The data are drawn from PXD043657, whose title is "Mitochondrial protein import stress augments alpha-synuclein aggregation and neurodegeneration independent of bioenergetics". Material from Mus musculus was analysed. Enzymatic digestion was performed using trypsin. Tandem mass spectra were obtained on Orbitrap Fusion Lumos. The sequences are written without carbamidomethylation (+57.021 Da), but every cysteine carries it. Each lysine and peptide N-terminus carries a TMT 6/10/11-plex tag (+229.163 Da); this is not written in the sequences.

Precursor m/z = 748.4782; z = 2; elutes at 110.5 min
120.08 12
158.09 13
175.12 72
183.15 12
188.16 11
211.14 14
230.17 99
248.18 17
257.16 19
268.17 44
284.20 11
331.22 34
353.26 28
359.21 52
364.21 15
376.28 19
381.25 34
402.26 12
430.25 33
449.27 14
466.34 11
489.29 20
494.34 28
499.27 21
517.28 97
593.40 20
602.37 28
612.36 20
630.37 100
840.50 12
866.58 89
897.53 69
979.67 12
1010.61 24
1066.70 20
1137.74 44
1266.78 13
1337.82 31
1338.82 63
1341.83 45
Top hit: EASIPLGILVVR
Conf.: 0.99
Formula: C66[13C]4H123N16[15N]O18; Explained intensity: 79%; Protein match: Diacylglycerol kinase iota (Dgki, D3YWQ0); Species: Mus musculus; Order not fixed by the main ion series: P5-L6, L9-V11
Ions assigned: y_1-NH3 at 158.09; y_1 at 175.12; int(IP-CO) at 183.15; int(IP) at 211.14; intact tag at 230.17; y_2-NH3 at 257.16; int(PLG) at 268.17; int(LGI) at 284.20; a_1 at 331.22; b_1 at 359.21; int(IPLG) at 381.25; a_2 at 402.26; b_2 at 430.25; a_3 at 489.29; int(PLGIL) at 494.34; b_3-H2O at 499.27; b_3 at 517.28; int(PLGILV) at 593.40; a_4 at 602.37; b_4-H2O at 612.36; b_4 at 630.37; b_6 at 840.50; y_8 at 866.58; b_7 at 897.53; y_9 at 979.67; b_8 at 1010.61; y_10 at 1066.70; y_11 at 1137.74